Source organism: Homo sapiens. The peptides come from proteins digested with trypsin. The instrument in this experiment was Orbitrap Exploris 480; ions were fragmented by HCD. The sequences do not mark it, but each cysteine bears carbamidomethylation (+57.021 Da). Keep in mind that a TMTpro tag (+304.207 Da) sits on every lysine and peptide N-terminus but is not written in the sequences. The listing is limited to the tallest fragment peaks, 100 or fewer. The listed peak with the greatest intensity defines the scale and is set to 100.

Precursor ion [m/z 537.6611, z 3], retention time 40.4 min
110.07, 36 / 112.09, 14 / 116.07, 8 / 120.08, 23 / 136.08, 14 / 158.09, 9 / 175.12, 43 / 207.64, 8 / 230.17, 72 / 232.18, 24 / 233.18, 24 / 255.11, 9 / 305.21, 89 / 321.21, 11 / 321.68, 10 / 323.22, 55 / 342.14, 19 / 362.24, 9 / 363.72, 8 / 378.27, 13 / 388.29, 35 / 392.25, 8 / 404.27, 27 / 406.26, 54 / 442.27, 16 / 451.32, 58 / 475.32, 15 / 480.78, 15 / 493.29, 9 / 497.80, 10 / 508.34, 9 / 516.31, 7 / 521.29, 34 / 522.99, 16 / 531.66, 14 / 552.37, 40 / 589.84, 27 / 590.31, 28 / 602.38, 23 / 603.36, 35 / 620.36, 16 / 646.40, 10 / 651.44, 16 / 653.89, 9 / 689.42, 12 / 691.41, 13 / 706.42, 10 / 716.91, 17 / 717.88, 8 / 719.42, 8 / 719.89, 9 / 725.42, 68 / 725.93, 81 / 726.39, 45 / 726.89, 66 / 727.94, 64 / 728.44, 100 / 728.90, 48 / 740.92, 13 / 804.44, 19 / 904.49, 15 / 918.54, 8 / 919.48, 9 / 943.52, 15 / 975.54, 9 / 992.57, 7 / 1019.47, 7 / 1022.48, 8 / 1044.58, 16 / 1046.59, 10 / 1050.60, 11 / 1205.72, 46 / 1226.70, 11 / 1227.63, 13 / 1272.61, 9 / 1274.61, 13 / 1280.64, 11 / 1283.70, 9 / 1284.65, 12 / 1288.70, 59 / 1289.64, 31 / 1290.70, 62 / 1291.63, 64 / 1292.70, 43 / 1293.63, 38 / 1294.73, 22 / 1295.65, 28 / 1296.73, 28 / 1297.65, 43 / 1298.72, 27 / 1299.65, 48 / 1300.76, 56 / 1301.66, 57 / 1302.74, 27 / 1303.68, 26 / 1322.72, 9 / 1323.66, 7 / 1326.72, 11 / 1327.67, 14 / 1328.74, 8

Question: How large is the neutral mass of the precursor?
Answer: 1609.961 Da, the result of (m/z minus 1.00728) times 3.

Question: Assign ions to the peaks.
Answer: 451.32 y1, 552.37 y2, 651.44 y3, 404.27 y4²⁺, 1205.72 y8, 603.36 y8²⁺, 406.26 b1, 602.38 b3, 689.42 b4, 804.44 b5, 480.78 b6²⁺, 992.57 y6-NH3, 943.52 b6-NH3, 378.27 a1, 475.32 a2, 531.66 precursor-H2O³⁺, 112.09 immonium R-NH3, 305.21 intact tag

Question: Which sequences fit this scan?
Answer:
#1 TPVSDRVTK (0.99)

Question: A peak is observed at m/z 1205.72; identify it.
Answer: The signal at m/z 1205.72 corresponds to y8, namely the last 8 residues (PVSDRVTK), charge 1+.